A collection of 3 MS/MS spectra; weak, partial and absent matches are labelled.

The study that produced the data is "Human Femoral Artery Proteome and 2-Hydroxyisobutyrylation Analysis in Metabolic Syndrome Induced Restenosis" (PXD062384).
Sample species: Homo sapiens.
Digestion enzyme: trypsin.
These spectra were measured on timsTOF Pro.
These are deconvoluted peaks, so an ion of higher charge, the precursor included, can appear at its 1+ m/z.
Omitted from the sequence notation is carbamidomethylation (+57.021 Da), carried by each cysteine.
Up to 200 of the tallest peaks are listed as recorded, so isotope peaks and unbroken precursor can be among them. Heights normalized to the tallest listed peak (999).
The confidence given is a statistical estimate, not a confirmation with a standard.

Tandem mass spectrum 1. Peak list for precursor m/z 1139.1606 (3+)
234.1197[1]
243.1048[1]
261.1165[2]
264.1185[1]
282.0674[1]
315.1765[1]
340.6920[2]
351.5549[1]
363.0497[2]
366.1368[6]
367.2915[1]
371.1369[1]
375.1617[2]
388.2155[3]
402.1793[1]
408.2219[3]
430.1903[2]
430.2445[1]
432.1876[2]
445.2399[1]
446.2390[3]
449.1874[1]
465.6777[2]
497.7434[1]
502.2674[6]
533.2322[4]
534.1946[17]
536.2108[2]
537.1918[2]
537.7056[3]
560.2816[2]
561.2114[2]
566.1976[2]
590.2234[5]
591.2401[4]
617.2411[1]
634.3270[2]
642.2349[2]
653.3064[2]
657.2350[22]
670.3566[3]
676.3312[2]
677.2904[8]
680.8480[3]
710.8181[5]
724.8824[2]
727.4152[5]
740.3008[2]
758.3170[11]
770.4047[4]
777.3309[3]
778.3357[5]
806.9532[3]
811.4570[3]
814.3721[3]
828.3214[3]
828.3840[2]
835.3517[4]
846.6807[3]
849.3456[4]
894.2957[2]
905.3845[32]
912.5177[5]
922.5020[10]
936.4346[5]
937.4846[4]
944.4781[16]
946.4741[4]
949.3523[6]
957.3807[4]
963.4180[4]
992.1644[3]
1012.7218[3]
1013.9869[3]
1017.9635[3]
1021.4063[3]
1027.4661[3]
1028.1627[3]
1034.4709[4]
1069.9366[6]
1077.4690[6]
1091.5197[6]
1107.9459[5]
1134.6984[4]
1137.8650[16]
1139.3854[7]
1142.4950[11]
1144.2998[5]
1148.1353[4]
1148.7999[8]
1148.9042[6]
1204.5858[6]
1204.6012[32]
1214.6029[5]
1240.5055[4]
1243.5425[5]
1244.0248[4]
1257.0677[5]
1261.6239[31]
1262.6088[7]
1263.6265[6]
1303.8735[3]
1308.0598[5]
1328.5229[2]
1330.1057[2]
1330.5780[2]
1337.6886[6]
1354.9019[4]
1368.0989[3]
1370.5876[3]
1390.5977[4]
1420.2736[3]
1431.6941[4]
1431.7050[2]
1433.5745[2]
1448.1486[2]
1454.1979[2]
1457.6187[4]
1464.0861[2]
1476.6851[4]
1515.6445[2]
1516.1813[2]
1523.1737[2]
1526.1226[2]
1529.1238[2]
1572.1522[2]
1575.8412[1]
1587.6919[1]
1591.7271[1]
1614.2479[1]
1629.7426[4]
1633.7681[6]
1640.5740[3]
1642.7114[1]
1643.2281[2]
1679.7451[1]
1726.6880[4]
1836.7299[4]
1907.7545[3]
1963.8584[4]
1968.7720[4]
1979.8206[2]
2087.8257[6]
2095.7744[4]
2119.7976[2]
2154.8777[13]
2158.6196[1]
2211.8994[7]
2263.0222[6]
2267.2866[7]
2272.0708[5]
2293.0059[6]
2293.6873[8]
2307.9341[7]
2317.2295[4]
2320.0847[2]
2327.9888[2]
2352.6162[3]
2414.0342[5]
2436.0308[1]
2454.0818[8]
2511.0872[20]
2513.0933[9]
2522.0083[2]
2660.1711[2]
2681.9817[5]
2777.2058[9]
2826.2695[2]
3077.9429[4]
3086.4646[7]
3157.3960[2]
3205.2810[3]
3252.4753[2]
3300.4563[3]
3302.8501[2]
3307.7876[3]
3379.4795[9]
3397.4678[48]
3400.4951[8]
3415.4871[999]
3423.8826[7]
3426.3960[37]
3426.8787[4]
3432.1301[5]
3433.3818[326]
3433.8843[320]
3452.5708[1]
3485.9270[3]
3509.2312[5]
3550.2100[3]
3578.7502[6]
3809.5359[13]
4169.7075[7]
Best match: unknown
Measured neutral mass: 3414.460 Da

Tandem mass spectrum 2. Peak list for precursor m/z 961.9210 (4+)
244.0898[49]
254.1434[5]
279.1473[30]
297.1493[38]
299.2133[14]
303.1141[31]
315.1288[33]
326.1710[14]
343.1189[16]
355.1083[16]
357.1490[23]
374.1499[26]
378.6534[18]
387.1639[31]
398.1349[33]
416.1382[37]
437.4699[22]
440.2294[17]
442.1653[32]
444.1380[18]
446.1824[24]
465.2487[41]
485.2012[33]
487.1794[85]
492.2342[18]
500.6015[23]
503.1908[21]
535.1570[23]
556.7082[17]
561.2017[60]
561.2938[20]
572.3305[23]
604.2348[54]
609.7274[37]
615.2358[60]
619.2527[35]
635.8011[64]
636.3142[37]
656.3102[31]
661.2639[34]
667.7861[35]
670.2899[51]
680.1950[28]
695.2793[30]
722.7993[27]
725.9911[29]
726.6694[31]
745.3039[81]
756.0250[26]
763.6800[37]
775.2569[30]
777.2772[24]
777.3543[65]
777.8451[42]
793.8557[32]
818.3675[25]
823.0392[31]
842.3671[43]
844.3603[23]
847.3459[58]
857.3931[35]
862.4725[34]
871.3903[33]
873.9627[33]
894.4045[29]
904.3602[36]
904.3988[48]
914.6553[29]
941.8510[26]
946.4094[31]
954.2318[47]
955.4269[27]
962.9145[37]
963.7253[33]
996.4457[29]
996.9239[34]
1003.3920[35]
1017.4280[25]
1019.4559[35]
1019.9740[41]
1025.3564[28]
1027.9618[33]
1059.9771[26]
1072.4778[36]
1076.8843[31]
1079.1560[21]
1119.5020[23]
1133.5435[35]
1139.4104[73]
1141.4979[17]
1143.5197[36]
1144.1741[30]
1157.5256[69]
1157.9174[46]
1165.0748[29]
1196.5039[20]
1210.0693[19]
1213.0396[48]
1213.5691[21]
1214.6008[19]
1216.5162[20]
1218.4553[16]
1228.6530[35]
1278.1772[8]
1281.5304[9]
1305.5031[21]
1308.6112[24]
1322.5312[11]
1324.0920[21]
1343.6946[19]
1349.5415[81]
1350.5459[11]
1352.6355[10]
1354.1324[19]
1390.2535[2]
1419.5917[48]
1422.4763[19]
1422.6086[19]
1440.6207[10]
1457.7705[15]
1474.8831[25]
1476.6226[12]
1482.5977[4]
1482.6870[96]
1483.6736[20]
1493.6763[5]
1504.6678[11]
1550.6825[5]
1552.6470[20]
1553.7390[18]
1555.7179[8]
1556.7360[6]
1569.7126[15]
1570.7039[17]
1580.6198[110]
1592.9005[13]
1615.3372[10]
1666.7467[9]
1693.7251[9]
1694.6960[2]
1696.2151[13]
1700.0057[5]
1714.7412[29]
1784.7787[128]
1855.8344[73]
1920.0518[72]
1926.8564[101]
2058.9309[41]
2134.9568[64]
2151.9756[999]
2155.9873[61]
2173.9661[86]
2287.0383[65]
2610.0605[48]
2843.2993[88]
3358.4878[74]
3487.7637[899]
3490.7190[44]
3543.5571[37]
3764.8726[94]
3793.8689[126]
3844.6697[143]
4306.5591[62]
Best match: GDQDAGACEVNPLACLPQAAACAPDLPAFSHGGFSHN, carrying a sodium ion in place of a proton (+21.982 Da) at an undetermined site - 90%
Measured neutral mass: 3843.655 Da
Matched peaks: y3 357.1490 | y8 842.3671 | y11 1157.5256 | y12²⁺ 635.8011 | y14 1482.6870 | y15 1553.7390 | y15²⁺ 777.3543 | y16²⁺ 857.3931 | y17 1784.7787 | y18 1855.8344 | y19 1926.8564 | y20²⁺ 1027.9618 | y21 2151.9756 | y23²⁺ 1213.0396 | y32 3358.4878 | b4 416.1382 | b5 487.1794 | b7 615.2358 | b8 775.2569 | b10 1025.3564 | b11 1139.4104 | b13 1349.5415 | b15 1580.6198 | b16 1693.7251 | y19-NH3²⁺ 955.4269 | y20-NH3²⁺ 1019.4559 | y21-NH3 2134.9568 | b4-H2O 398.1349 | b12-H2O 1218.4553 | prec 3844.6697 | internal-AAC 303.1141 | internal-QDA 315.1288 | internal-PDL 326.1710 | internal-AAAC 374.1499 | b13 M+1 1350.5459

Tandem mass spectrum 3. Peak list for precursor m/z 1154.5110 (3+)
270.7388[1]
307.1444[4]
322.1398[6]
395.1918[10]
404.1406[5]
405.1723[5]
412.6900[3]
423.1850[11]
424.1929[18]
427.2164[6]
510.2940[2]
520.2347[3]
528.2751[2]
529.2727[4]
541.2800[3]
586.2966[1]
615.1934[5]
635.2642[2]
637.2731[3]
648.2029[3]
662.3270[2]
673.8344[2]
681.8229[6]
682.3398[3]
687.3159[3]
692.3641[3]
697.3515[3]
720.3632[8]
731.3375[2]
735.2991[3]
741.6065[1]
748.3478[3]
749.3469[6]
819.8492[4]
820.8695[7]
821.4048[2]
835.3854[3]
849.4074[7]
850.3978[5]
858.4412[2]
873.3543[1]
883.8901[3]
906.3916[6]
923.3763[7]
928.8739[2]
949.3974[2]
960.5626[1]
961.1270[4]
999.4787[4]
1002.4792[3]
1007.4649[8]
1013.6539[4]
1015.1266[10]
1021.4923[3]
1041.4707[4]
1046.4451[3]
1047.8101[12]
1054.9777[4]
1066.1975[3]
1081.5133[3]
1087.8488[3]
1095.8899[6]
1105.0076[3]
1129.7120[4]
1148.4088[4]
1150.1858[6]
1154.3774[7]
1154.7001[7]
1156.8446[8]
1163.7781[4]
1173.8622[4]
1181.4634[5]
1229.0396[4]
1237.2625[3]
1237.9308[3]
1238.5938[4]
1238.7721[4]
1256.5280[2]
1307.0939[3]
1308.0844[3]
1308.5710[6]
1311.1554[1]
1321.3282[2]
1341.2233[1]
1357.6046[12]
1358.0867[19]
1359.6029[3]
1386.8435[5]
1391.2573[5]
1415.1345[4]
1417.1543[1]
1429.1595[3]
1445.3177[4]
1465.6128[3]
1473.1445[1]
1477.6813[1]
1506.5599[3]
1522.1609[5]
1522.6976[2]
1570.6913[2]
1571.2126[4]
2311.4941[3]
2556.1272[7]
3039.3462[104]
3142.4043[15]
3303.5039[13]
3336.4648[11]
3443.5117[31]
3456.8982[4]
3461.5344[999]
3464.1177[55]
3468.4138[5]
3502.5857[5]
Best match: TGYTPDITGTSCVDLNECN[Deamidated]QAPKPCNFICK - 15%; else TGYTPDITGTSCVDLNECNQAPKPCN[Deamidated]FICK - 15%; else TGYTPDITGTSCVDLN[Deamidated]ECNQAPKPCNFICK - 15%; else TGYTPDITGTSCVDLNECNQ[Deamidated]APKPCNFICK - 5%
Measured neutral mass: 3460.511 Da
Matched peaks for the leading candidate: y2 307.1444 | y11²⁺ 681.8229 | y12 1477.6813 | y14²⁺ 883.8901 | y17²⁺ 1054.9777 | y21 2556.1272 | y23²⁺ 1357.6046 | y26 3039.3462 | y27²⁺ 1570.6913 | y28 3303.5039 | b3 322.1398 | b4 423.1850 | b5 520.2347 | b6 635.2642 | b7 748.3478 | b8 849.4074 | b10 1007.4649 | y17-NH3²⁺ 1046.4451 | b4-H2O 405.1723 | a4 395.1918 | a8 821.4048